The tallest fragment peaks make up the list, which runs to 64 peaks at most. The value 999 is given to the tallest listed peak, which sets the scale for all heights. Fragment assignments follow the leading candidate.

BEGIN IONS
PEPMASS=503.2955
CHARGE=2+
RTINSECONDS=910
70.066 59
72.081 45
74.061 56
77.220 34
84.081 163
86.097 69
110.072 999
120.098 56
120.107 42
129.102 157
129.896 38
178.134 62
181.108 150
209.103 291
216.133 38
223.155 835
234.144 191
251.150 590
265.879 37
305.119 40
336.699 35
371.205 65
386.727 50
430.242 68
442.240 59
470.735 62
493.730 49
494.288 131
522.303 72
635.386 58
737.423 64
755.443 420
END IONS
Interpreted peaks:
  234.144 y2
  371.205 y3
  442.240 y4
  755.443 y7
  251.150 b2
  635.386 b6
  386.727 b7^2
  430.242 b8^2
  129.102 y1-18
  216.133 y2-18
  737.423 y7-18
  223.155 a2
  494.288 precursor-18^2
  181.108 internal AH-28
  209.103 internal AH
  72.081 Imm-V
  74.061 Imm-T
  84.081 Imm-K-17
  86.097 Imm-L/I
  110.072 Imm-H
Proposed peptide: HITLVAHSK, 98%
Modifications: none | Molecular formula: C45H76N14O12 | Calculated monoisotopic mass: 1004.5767 Da | Precursor mass error: -0.3 ppm | Source protein: Pyruvate dehydrogenase E1 component subunit beta (PSYICH_LOCUS291, A0A9P0CI83) | Measured neutral mass: 1004.576 Da

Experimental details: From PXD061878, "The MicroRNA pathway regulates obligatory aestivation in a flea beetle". Organism: Psylliodes chrysocephalus. enzyme=trypsin. Peptides were fragmented with HCD and the spectra were recorded on Q Exactive.